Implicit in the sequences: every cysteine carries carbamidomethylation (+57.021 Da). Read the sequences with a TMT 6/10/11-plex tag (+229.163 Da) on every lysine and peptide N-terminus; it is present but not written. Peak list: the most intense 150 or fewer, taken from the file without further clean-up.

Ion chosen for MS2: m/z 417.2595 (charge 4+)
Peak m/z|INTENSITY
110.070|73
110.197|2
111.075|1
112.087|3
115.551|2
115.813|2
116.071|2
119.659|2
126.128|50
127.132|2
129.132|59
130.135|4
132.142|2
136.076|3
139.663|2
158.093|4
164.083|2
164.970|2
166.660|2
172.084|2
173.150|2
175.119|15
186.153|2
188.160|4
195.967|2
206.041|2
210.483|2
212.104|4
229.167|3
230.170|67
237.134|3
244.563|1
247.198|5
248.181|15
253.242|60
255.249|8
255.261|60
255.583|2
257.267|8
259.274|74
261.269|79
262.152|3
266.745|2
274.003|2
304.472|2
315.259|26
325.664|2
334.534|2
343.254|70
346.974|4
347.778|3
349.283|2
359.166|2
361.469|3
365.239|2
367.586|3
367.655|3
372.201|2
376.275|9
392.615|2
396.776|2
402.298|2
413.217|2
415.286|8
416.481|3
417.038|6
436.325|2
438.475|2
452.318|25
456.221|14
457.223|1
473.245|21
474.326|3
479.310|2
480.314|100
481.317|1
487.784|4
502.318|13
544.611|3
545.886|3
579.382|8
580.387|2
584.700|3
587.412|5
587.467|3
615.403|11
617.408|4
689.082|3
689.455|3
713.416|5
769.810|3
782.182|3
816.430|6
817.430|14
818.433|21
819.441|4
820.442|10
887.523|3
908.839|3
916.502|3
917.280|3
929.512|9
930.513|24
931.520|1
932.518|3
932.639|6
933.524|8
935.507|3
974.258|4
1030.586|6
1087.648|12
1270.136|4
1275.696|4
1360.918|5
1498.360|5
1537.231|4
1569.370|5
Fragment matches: y1 175.119 | y2 262.152 | y4 473.245 | y6 887.523 | y7^2 487.784 | y8 1087.648 | b1 343.254 | b2 480.314 | b3 579.382 | y1-NH3 158.093 | y3-NH3 359.166 | y4-NH3 456.221 | a1 315.259 | a2 452.318 | internal-SGK 502.318 | internal-LSGK 615.403 | immonium H 110.070 | immonium R-NH3 112.087 | intact tag 230.170 | tag reporter 126.128 | tag reporter 127.132 | tag reporter 129.132 | tag reporter 130.135 | immonium H iso1 111.075 | y4-NH3 iso1 457.223 | b2 iso1 481.317 | b3 iso1 580.387
Proposed peptides:
1. LHVLSGKPNSR - almost certain
Modifications: only the fixed ones
Elemental formula: C68[13C]8H130N20[15N]2O19
Error: -0.2 ppm
Matched intensity: 49%
Bond coverage: 8 of 10
Protein: Protein FAM183A (MGAL_10B083064, A0A8B6HMQ7)
Observed mass: 1665.009 Da

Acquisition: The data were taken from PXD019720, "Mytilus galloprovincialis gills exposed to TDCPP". This sample is of Mytilus galloprovincialis origin. Sample details: run type: fraction series; material: gills; mixed conditions: control, solvent control (acetone) and TDCPP 10 µg/L at 7 and 28 days; extract: high pH reversed-phase peptide fraction; fraction: fraction 8. The digesting enzyme was trypsin. Analysis was carried out on LTQ Orbitrap Elite.